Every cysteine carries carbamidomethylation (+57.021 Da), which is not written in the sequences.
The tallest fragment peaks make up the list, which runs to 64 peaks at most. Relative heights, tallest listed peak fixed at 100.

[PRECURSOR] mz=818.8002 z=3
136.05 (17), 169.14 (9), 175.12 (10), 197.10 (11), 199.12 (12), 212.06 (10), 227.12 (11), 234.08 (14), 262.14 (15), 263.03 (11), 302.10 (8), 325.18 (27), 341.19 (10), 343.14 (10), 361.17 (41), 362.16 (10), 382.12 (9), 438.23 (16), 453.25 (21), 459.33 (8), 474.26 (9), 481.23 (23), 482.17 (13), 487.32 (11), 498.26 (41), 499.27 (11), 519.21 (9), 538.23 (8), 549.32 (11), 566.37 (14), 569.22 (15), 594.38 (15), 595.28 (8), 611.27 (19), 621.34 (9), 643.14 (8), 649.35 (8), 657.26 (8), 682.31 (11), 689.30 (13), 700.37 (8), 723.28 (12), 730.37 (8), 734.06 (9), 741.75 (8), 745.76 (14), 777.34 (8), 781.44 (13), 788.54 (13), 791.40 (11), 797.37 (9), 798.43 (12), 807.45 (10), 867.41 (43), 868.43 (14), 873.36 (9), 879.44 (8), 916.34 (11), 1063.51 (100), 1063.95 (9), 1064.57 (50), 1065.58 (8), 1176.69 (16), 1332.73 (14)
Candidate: NFVLPNLPNLGVIPVGQALPPER
Conf.: confident, 99%
Mods: none | Calculated monoisotopic mass: 2453.3795 Da | Precursor mass error: -0.3 ppm | Neutral mass: 2453.379 Da | Stretches of unproven order: N1-F2, P5-L7, P8-N9, G11-V12, P14-V15, G16-Q17, P20-E22
Peaks accounted for:
136.05 (17) ?, 169.14 (9) ?, 175.12 (10) y1, 197.10 (11) ?, 199.12 (12) ?, 212.06 (10) ?, 227.12 (11) ?, 234.08 (14) a2, 262.14 (15) b2, 263.03 (11) ?, 302.10 (8) ?, 325.18 (27) ?, 341.19 (10) ?, 343.14 (10) b3-H2O or b6 2+, 361.17 (41) b3, 362.16 (10) b3 iso1, 382.12 (9) ?, 438.23 (16) ?, 453.25 (21) ?, 459.33 (8) ?, 474.26 (9) b4, 481.23 (23) y4-NH3, 482.17 (13) ?, 487.32 (11) ?, 498.26 (41) y4, 499.27 (11) y4 iso1, 519.21 (9) ?, 538.23 (8) ?, 549.32 (11) ?, 566.37 (14) ?, 569.22 (15) ?, 594.38 (15) ?, 595.28 (8) ?, 611.27 (19) y5, 621.34 (9) ?, 643.14 (8) ?, 649.35 (8) ?, 657.26 (8) a6, 682.31 (11) y6, 689.30 (13) ?, 700.37 (8) ?, 723.28 (12) y14 2+, 730.37 (8) ?, 734.06 (9) ?, 741.75 (8) ?, 745.76 (14) ?, 777.34 (8) ?, 781.44 (13) b7-NH3, 788.54 (13) ?, 791.40 (11) ?, 797.37 (9) ?, 798.43 (12) b7, 807.45 (10) ?, 867.41 (43) y8, 868.43 (14) y8 iso1, 873.36 (9) ?, 879.44 (8) ?, 916.34 (11) ?, 1063.51 (100) y10, 1063.95 (9) ?, 1064.57 (50) ?, 1065.58 (8) ?, 1176.69 (16) y11, 1332.73 (14) y13

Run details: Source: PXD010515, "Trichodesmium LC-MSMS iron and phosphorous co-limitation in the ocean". Species: Trichodesmium erythraeum IMS101. Recorded for this sample: strain: IMS101. Enzyme: trypsin. Mass spectrometer: Orbitrap Fusion. Low-resolution MS/MS; allow 0.5 m/z on fragment masses.